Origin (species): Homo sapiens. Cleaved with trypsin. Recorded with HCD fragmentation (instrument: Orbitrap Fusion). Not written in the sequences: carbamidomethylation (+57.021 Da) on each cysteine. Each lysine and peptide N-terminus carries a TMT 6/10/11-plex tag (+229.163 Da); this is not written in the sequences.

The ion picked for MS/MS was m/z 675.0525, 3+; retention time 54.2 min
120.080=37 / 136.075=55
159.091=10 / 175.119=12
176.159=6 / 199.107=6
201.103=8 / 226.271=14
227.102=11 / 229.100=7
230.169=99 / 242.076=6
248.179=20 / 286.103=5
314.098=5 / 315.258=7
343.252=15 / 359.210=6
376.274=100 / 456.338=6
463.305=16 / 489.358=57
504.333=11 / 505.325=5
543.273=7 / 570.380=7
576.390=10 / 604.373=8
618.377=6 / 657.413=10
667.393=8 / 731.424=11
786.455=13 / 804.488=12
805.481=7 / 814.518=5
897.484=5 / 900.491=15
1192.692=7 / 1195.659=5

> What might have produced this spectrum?
IINTDNLLTEYQK (prob. 99%)

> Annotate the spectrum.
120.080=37 ? / 136.075=55 Imm-Y
159.091=10 ? / 175.119=12 ?
176.159=6 ? / 199.107=6 ?
201.103=8 ? / 226.271=14 ?
227.102=11 ? / 229.100=7 ?
230.169=99 intact tag / 242.076=6 ?
248.179=20 ? / 286.103=5 ?
314.098=5 ? / 315.258=7 a1
343.252=15 b1 / 359.210=6 ?
376.274=100 y1 / 456.338=6 b2
463.305=16 ? / 489.358=57 ?
504.333=11 y2 / 505.325=5 ?
543.273=7 ? / 570.380=7 b3
576.390=10 ? / 604.373=8 ?
618.377=6 ? / 657.413=10 ?
667.393=8 y3 / 731.424=11 ?
786.455=13 b5 / 804.488=12 ?
805.481=7 ? / 814.518=5 ?
897.484=5 y5 / 900.491=15 b6
1192.692=7 ? / 1195.659=5 ?